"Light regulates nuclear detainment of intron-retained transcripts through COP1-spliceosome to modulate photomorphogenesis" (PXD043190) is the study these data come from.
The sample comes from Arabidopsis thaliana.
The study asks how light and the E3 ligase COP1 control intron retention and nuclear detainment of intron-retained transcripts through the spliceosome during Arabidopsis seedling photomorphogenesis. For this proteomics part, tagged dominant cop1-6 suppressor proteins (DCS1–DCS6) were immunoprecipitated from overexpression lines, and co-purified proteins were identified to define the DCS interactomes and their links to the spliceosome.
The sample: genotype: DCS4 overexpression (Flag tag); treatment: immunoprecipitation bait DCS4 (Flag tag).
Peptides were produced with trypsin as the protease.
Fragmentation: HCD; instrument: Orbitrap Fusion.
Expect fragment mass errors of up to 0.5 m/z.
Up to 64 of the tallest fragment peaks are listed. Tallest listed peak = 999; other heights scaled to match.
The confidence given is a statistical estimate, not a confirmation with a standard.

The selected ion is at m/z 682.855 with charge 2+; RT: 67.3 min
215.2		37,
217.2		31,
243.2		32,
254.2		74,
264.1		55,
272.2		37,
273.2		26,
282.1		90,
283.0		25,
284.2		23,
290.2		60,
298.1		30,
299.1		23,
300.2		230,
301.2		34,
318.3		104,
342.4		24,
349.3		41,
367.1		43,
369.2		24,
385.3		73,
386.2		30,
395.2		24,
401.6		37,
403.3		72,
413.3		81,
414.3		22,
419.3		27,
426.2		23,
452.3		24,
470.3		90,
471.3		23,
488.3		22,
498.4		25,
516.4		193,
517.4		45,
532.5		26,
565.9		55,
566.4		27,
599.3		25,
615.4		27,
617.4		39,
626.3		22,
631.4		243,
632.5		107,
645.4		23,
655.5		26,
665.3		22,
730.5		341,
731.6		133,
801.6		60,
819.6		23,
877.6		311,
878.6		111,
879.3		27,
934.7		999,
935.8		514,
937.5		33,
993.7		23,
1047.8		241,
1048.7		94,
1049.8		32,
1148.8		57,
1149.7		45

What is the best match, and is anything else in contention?
1. ESTLGFVDLLRD (0.99)

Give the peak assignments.
b2 (217.2), y2-H2O (272.2), b3-H2O (300.2), b3 (318.3), y3-H2O (385.3), b4-H2O (413.3), b5-H2O (470.3), b5 (488.3), y4-H2O (498.4), y4 (516.4), y4 M+1 (517.4), b6-H2O (617.4), y5 (631.4), y5 M+1 (632.5), y6 (730.5), y6 M+1 (731.6), y7 (877.6), y7 M+1 (878.6), y8 (934.7), y8 M+1 (935.8), y9 (1047.8), y9 M+1 (1048.7), y10 (1148.8), y10 M+1 (1149.7)

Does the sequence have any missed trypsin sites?
The peptide has 1, after R11.

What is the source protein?
Ribulose bisphosphate carboxylase large chain (rbcL, O03042), residues 340 to 351.